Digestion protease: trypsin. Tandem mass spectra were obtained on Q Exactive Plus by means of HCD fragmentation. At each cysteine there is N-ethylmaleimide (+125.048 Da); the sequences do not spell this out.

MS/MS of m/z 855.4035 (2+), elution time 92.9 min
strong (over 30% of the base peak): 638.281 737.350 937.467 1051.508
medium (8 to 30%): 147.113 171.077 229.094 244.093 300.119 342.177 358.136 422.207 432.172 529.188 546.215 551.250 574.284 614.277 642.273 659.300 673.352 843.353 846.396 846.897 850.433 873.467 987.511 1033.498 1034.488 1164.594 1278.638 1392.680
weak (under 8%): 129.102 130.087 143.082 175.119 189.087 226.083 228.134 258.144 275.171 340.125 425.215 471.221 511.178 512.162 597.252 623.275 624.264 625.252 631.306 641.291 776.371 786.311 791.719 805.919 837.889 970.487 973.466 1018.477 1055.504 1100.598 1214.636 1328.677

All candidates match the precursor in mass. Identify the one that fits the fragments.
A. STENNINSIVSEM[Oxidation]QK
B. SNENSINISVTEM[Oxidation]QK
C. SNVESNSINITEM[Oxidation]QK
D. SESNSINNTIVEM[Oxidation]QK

A = STENNINSIVSEM[Oxidation]QK. How many b and y ions match? 17 for A, 4 for B, 4 for C and 4 for D.

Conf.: very high
Fragment annotation:
1051.508	y(9)+
638.281	y(5)+
737.350	y(6)+
937.467	y(8)+
659.300	b(6)+
987.511	y(9)-CH4SO+
1164.594	y(10)+
529.188	b(5)-NH3+
422.207	y(3)+
850.433	y(7)+
546.215	b(5)+
1278.638	y(11)+
642.273	b(6)-NH3+
574.284	y(10)-NH3++
673.352	y(6)-CH4SO+
300.119	b(3)-H2O+
551.250	y(4)+
171.077	b(2)-H2O+
846.897	prec-NH3++
1034.488	y(9)-NH3+
1033.498	y(9)-H2O+
244.093	internal-EN
358.136	internal-ENN
873.467	y(8)-CH4SO+
229.094	internal-NN
846.396	prec-H2O++
342.177	internal-NNI
432.172	b(4)+
147.113	y(1)+
843.353	b(8)-NH3+
1392.680	y(12)+
275.171	y(2)+
641.291	b(6)-H2O+
631.306	y(11)-NH3++
129.102	y(1)-H2O+
258.144	y(2)-NH3+
189.087	b(2)+
471.221	internal-ENNI
1100.598	y(10)-CH4SO+
1055.504	b(10)-NH3+
340.125	internal-ENN-H2O
130.087	y(1)-NH3+
973.466	b(9)+
226.083	internal-EN-H2O
1328.677	y(12)-CH4SO+
228.134	internal-NI
1214.636	y(11)-CH4SO+